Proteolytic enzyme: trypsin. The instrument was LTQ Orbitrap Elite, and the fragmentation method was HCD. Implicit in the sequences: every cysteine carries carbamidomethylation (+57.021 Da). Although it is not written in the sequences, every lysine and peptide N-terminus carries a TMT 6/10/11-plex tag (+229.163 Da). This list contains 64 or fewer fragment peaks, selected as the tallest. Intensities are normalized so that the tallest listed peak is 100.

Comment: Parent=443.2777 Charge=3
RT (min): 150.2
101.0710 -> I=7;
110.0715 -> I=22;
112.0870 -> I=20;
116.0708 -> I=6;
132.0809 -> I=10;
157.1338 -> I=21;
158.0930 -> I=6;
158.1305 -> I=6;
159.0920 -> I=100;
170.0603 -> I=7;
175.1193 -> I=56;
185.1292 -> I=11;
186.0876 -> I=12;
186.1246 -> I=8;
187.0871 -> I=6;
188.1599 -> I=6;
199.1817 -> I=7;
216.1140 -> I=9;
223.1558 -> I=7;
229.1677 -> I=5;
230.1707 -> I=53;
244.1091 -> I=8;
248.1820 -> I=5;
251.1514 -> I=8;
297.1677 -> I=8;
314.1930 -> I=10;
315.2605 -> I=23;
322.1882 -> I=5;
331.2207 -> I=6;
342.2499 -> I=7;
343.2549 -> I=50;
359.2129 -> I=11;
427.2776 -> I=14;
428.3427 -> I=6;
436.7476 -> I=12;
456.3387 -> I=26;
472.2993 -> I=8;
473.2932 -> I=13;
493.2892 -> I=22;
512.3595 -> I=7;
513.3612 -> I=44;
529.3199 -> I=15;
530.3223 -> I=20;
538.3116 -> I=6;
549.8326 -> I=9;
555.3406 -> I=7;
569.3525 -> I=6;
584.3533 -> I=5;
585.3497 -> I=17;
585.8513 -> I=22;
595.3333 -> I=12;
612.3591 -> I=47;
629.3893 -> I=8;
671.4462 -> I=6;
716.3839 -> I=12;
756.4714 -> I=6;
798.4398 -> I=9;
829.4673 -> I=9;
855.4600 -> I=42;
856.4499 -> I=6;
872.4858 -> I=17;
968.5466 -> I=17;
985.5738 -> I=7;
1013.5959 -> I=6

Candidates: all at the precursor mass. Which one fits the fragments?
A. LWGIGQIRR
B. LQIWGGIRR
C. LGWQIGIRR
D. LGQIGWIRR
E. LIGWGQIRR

Candidate E. Matched b and y ions: 7 for A, 5 for B, 5 for C, 5 for D and 10 for E.

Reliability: almost certain
Marked peaks: 101.0710 Imm-Q, 112.0870 Imm-R-NH3, 158.0930 y1-NH3, 159.0920 Imm-W, 175.1193 y1, 186.0876 internal-GQ, 216.1140 internal-GW-CO, 230.1707 tag ion, 244.1091 internal-GW, 314.1930 y2-NH3, 315.2605 a1, 331.2207 y2, 343.2549 b1, 427.2776 y3-NH3, 428.3427 a2, 436.7476 y7 2+, 456.3387 b2, 493.2892 y8 2+, 513.3612 b3, 555.3406 y4-NH3, 612.3591 y5-NH3, 629.3893 y5, 798.4398 y6-NH3, 855.4600 y7-NH3, 872.4858 y7, 968.5466 y8-NH3, 985.5738 y8